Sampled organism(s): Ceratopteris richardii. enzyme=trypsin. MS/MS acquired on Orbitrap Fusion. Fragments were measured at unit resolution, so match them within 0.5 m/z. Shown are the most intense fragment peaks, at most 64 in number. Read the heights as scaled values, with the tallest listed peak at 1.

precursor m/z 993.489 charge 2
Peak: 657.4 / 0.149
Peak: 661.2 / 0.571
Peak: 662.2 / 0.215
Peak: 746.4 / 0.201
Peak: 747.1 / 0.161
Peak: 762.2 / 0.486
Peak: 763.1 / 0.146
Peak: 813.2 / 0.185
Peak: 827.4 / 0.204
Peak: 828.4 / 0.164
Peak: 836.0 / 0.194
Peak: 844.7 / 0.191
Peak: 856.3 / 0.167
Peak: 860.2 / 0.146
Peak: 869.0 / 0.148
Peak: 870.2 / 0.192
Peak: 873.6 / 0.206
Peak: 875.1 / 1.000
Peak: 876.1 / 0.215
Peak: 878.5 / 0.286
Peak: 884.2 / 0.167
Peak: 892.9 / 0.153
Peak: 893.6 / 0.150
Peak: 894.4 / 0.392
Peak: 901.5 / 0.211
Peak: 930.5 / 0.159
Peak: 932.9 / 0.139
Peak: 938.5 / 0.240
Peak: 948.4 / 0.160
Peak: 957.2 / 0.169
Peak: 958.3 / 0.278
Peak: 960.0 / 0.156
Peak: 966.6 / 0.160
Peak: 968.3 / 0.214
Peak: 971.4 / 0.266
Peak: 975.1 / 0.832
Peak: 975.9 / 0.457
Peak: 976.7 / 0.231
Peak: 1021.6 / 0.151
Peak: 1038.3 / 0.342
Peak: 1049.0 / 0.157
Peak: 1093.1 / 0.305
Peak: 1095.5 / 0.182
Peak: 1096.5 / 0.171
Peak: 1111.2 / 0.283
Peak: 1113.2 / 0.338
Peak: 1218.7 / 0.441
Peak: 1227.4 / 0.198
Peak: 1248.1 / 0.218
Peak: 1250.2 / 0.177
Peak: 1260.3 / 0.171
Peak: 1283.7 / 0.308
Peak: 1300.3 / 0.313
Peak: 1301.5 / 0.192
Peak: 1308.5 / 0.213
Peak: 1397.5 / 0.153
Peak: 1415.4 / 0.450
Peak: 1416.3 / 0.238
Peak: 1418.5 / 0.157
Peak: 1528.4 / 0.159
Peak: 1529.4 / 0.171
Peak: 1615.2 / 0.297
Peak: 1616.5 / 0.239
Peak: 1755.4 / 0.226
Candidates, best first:
  AISVSIDDFYLTGAEQEK, probability 0.99
Modified residues: none | Formula: C88H136N20O32 | Calculated monoisotopic mass: 1984.9630 Da | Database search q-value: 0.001 | Measured neutral mass: 1984.963 Da | Order not shown by the fragments: A1-I2, S3-S5, D8-F9, G13-K18
Ion assignments:
  661.2 y6+
  662.2 y6+ M+1
  762.2 y7+
  763.1 y7+ M+1
  875.1 y8+
  876.1 y8+ M+1
  901.5 y16++
  948.4 b9+
  1038.3 y9+
  1111.2 b10+
  1300.3 y11+
  1397.5 y12-H2O+
  1415.4 y12+
  1416.3 y12+ M+1
  1528.4 y13+
  1529.4 y13+ M+1